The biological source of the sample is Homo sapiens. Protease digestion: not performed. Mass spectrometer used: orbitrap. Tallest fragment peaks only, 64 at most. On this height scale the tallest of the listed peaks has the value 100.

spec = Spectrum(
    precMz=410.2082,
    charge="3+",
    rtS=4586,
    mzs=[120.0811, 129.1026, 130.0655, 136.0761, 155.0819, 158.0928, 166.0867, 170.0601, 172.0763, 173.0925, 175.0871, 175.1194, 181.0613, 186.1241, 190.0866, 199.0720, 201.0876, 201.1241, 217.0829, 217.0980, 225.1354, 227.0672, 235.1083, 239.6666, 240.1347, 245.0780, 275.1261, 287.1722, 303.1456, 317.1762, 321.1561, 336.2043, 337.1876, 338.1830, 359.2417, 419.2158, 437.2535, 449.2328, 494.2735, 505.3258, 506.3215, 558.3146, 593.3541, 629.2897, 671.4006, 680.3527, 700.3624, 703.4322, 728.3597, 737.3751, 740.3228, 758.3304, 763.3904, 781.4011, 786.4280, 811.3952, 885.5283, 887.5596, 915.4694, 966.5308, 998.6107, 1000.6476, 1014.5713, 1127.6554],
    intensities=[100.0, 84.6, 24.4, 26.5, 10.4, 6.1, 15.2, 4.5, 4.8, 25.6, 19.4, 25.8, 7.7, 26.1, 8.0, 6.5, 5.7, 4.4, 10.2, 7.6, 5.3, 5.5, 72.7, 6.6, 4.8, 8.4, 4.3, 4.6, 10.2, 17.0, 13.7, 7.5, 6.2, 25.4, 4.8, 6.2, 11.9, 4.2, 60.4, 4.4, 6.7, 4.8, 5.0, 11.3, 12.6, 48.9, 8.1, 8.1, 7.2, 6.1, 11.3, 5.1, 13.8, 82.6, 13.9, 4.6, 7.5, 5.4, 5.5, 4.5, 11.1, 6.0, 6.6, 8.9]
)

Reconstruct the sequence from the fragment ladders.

The precursor's neutral mass is 1227.603 Da, given m/z 410.2082 and charge 3+.

The y-ion series, read from the C-terminus, with a start of 19.018 (water plus a proton):
y1 175.1194: +156.1016 = R
y2 338.1830: +163.0636 = Y
y3 437.2535: +99.0705 = V
y4 494.2735: +57.0200 = G
y5 680.3527: +186.0792 = W
y6 781.4011: +101.0484 = T
Last y -> MH+ (whole peptide): 447.21 = a gap, not read here

The steps fix [447.21]TWGVYR, where a mass stands for residues that they leave open.

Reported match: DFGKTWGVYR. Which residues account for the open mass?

- DFGK: calculated 447.212, observed 447.21
Peptide mass: 1227.604 Da (calculated).

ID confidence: firm
Ion assignments: 120.0811 = Imm-F; 781.4011 = y6; 235.1083 = a2; 494.2735 = y4; 680.3527 = y5; 136.0761 = Imm-Y; 186.1241 = internal GK; 175.1194 = y1; 338.1830 = y2; 763.3904 = y6-H2O; 321.1561 = y2-NH3; 437.2535 = y3; 158.0928 = y1-NH3; 287.1722 = internal GKT